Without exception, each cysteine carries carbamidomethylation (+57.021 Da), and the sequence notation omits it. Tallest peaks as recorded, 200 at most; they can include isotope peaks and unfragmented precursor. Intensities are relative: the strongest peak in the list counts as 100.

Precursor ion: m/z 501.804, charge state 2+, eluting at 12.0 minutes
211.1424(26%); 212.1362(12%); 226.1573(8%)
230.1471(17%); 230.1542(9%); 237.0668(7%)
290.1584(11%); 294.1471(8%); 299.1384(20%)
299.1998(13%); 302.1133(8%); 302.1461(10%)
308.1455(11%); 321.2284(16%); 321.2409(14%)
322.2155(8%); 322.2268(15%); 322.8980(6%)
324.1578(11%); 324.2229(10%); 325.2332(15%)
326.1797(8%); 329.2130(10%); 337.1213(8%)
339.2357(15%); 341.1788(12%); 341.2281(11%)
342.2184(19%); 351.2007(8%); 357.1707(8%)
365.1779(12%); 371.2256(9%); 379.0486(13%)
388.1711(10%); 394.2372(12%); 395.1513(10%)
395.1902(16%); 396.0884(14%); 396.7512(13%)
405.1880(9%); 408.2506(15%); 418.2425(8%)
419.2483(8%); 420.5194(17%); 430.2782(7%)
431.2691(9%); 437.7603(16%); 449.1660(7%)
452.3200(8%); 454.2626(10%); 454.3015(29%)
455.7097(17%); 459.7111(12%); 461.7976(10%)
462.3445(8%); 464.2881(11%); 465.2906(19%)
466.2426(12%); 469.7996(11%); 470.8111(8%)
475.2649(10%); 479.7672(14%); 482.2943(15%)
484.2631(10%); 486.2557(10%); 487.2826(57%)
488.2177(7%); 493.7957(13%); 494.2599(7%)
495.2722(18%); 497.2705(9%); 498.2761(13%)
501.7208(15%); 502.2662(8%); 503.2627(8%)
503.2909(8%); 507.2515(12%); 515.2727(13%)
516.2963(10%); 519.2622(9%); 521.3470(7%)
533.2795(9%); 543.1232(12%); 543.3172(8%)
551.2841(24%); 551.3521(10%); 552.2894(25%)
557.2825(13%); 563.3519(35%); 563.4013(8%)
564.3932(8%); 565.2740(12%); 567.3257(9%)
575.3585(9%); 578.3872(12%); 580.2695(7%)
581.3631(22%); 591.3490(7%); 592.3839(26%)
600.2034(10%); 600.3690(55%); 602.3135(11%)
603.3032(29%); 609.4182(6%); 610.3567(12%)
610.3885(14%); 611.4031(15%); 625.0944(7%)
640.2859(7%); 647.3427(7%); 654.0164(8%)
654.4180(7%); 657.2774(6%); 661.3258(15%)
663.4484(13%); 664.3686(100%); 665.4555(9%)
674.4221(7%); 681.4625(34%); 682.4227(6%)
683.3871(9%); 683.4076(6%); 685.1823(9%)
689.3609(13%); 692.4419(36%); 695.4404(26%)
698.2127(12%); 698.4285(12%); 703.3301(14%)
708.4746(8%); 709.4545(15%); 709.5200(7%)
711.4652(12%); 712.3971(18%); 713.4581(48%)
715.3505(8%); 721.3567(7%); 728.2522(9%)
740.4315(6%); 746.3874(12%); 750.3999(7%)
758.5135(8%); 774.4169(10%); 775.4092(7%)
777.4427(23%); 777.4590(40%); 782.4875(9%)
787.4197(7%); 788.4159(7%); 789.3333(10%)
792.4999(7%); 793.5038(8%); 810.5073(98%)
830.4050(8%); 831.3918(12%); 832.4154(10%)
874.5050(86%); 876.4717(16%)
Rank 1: KPLIGTVM[Oxidation]K (near certain)
Mods: oxidation on M8
Monoisotopic mass: 1001.5943 Da
Intensity explained: 35%
Bonds covered: 7 of 8
Neutral mass: 1001.593 Da
Matched peaks:
y2 294.1471
y4 494.2599
y5 551.2841
y6 664.3686
y7 777.4590
y8 874.5050
y8^2 437.7603
b2 226.1573
b3 339.2357
b4 452.3200
b6 610.3885
b7 709.4545
y2-CH4SO 230.1471
y5-CH4SO 487.2826
y5-H2O 533.2795
y6-CH4SO 600.3690
y6-NH3 647.3427
y7-CH4SO 713.4581
y8-CH4SO 810.5073
b3-H2O 321.2284
b3-NH3 322.2155
b6-H2O 592.3839
b7-NH3 692.4419
b8-CH4SO 792.4999
a7 681.4625
internal IGTV 371.2256
internal PLIGT 482.2943
internal PLIGTV 581.3631

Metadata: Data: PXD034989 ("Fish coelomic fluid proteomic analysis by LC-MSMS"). enzyme=trypsin. Acquisition was done on timsTOF Pro.